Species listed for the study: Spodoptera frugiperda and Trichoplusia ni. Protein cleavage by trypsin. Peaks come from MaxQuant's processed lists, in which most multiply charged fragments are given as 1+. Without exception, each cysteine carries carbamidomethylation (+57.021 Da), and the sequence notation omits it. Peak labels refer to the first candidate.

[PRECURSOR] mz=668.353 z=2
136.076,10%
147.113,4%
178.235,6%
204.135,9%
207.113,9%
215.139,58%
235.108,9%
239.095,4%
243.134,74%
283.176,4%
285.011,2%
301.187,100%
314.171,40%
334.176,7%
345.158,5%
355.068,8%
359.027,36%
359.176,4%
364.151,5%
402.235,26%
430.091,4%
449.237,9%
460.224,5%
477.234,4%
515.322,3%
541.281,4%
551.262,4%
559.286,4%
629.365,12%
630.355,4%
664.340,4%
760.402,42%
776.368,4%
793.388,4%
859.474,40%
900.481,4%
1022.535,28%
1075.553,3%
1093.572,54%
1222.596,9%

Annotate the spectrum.
147.113,y1
204.135,y2
301.187,y3
402.235,y4
515.322,y5
629.365,y6
760.402,y7
859.474,y8
1022.535,y9
1093.572,y10
243.134,b2
314.171,b3
477.234,b4
283.176,y3-H2O
1075.553,y10-H2O
215.139,a2
449.237,a4
207.113,internal AY-CO
235.108,internal AY
334.176,internal AYV
345.158,internal VMN
359.176,internal MNL
364.151,internal EAY
460.224,internal MNLT
136.076,Y immonium

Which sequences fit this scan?
* LEAYVMNLTPGK (confidence 99%)

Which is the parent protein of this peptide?
Contactin (LOC113500766, A0A7E5WB93, Trichoplusia ni), residues 1236 to 1247.

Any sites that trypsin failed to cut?
No.

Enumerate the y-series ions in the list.
y1, y2, y3, y4, y5, y6, y7, y8, y9 and y10.